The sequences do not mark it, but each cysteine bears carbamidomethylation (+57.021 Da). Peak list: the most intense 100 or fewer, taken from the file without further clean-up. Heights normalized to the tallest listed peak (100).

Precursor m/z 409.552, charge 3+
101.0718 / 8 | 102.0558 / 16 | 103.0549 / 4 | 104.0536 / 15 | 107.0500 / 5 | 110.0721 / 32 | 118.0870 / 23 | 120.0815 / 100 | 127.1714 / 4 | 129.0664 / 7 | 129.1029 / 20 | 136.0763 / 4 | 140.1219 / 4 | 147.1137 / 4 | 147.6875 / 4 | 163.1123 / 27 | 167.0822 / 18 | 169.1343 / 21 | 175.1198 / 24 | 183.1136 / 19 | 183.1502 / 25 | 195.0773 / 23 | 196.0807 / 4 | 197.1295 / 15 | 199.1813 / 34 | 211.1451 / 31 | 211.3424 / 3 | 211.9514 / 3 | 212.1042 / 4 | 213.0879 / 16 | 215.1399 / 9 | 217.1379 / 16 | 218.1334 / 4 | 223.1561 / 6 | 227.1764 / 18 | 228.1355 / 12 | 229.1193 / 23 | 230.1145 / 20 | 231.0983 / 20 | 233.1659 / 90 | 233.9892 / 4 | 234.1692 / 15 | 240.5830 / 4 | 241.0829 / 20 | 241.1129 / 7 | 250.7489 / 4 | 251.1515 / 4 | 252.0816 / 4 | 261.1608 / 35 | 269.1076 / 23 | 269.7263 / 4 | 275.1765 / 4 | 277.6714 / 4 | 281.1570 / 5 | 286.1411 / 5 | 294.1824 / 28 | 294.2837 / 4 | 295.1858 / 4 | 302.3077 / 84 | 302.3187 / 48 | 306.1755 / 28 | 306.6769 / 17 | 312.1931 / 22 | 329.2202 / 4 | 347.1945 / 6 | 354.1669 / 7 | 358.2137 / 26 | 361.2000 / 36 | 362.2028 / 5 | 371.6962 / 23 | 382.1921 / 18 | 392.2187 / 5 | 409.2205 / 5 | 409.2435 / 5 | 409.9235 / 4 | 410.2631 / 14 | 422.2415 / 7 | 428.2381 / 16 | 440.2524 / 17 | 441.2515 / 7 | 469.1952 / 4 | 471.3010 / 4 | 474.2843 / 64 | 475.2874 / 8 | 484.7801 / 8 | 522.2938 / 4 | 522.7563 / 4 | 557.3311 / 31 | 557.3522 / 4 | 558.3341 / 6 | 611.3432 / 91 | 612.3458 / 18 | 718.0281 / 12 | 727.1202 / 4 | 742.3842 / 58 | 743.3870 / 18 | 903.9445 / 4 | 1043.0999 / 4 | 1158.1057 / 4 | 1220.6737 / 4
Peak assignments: 102.0558 a1, 104.0536 M immonium, 110.0721 H immonium, 175.1198 y1, 231.0983 a2, 241.0829 b2-H2O, 306.1755 y4++, 306.6769 y4++ M+1, 354.1669 b3-H2O, 361.2000 y2, 362.2028 y2 M+1, 371.6962 y5++, 382.1921 internal LMH, 428.2381 y6++, 474.2843 y3, 475.2874 y3 M+1, 484.7801 y7++, 611.3432 y4, 612.3458 y4 M+1, 742.3842 y5, 743.3870 y5 M+1
Candidate peptides:
1) EELLMHLWR, probability 99%
Mods: none | Bonds covered: 7 of 8 | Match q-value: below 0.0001 | Protein: Carnosine dipeptidase 1 (CNDP1, F1MWP9) | Organism: Bos taurus | Precursor neutral mass: 1225.634 Da | Residues the ladder does not order: none

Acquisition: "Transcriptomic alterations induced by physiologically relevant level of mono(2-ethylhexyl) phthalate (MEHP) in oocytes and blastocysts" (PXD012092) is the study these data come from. Sample species: Bos taurus. Recorded for this sample: material: in vitro matured oocytes (pool of 200). Digestion was done with trypsin. MS used: Q Exactive.